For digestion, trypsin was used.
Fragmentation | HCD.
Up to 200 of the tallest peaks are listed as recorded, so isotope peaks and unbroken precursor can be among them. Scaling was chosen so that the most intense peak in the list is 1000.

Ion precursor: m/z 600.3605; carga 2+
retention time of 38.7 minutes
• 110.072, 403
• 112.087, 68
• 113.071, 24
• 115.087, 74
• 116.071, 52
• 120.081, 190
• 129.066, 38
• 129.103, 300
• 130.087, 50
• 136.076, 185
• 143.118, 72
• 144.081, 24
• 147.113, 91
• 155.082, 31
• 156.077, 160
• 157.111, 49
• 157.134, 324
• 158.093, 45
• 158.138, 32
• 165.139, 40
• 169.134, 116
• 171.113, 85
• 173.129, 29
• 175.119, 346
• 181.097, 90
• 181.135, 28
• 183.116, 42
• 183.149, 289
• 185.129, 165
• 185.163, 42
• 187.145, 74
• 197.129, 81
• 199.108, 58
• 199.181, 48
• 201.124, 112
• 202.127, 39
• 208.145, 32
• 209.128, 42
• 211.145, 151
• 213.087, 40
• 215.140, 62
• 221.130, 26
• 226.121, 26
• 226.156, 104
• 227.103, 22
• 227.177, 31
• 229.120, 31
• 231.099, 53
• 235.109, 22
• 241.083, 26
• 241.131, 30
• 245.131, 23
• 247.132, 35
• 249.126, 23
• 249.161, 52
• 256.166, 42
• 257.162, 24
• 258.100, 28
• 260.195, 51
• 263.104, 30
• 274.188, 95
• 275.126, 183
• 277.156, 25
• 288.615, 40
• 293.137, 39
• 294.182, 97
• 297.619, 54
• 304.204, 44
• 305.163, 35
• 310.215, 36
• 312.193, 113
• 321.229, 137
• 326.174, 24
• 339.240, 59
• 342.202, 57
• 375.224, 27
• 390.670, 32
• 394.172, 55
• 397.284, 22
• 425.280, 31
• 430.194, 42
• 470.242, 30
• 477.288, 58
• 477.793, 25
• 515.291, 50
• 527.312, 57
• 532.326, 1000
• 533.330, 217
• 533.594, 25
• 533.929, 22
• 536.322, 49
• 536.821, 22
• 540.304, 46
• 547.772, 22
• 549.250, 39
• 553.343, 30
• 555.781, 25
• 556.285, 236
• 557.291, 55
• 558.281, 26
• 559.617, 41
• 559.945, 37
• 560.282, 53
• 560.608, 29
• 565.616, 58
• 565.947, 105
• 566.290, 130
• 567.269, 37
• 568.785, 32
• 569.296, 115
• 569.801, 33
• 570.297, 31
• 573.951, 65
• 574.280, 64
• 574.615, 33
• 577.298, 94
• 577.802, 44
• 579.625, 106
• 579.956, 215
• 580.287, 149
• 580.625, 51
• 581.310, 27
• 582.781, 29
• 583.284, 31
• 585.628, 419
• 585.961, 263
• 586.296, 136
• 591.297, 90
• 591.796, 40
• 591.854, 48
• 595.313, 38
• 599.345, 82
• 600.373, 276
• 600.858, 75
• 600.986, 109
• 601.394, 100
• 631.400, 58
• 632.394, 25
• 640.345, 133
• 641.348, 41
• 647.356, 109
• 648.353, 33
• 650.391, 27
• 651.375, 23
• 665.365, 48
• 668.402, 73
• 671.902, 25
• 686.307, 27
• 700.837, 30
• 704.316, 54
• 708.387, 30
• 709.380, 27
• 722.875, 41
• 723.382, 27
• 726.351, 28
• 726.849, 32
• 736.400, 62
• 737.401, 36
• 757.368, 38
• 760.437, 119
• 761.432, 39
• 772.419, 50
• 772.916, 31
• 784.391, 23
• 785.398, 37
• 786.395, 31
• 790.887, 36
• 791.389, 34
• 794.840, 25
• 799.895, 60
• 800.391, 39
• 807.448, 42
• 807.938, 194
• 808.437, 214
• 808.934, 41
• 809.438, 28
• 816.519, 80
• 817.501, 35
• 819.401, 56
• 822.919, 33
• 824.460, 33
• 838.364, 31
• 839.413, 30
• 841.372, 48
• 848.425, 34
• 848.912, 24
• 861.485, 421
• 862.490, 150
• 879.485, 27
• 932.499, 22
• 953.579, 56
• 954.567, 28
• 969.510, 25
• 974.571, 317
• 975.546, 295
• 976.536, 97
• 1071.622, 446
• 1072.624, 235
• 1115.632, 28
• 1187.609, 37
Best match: KPLTIDPIFR (confidence 99%)
Mods: none | Molecular formula: C57H94N14O14 | Calculated monoisotopic mass: 1198.7074 Da | Precursor mass error: -0.8 ppm | Bond coverage: 7 of 9 | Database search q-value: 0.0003 | Order taken from the database: P7-F9
Annotated peaks: 175.12 is y1, 532.33 is y4, 647.36 is y5, 760.44 is y6, 861.49 is y7, 974.57 is y8, 1071.62 is y9, 226.16 is b2, 339.24 is b3, 668.40 is b6, 157.11 is y1-H2O, 158.09 is y1-NH3, 305.16 is y2-NH3, 527.31 is y9-H2O^2, 208.15 is b2-H2O, 209.13 is b2-NH3, 321.23 is b3-H2O, 650.39 is b6-H2O, 651.38 is b6-NH3, 591.85 is parent-NH3^2, 294.18 is int. PLT-H2O, 312.19 is int. PLT, 326.17 is int. IDP, 425.28 is int. PLTI, 540.30 is int. PLTID, 112.09 is imm(R-NH3), 120.08 is imm(F), 533.33 is y4+i, 648.35 is y5+i, 862.49 is y7+i, 1072.62 is y9+i
Probably co-isolated: ALAVTRPDPAAAVYEVR (3+, m/z 600.33): 185.13 is b2, 256.17 is b3, 274.19 is y2, 665.37 is y5, 736.40 is y6, 824.46 is b8, 1187.61 is y11